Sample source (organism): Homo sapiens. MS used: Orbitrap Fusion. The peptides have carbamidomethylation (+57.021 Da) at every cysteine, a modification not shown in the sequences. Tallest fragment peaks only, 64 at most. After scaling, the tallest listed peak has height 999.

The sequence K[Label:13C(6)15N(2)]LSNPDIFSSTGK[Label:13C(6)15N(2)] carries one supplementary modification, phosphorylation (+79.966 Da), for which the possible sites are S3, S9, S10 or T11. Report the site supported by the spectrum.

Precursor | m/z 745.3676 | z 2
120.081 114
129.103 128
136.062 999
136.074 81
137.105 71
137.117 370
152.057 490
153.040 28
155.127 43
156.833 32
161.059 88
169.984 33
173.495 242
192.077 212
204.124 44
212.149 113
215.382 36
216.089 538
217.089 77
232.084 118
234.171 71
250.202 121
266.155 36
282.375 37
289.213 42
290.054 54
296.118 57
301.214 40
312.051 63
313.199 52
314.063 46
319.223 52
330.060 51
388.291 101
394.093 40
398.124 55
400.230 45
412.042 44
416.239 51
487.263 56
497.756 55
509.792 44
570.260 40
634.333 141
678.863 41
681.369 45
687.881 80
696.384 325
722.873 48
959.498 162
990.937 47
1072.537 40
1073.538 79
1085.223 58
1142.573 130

Placement on S3 fits y6 at 634.333, y9 at 959.498 and y10 at 1073.538; placement on S9 does not. Placement on S3 fits y6 at 634.333, y9 at 959.498 and y10 at 1073.538; placement on S10 does not. S3 fits y6 at 634.333, y9 at 959.498 and y10 at 1073.538; the alternative, T11, fails to. K[Label:13C(6)15N(2)]LS[Phospho]NPDIFSSTGK[Label:13C(6)15N(2)], with S3 as the site.

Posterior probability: 0.99
Assignments: 120.081 (imm F), 137.117 (y1-H2O), 155.127 (y1), 212.149 (y2), 250.202 (b2), 313.199 (y3), 319.223 (b3-H3PO4), 400.230 (y4), 487.263 (y5), 634.333 (y6), 696.384 (precursor-H3PO4 2+), 959.498 (y9), 1073.538 (y10), 1142.573 (y11-H3PO4)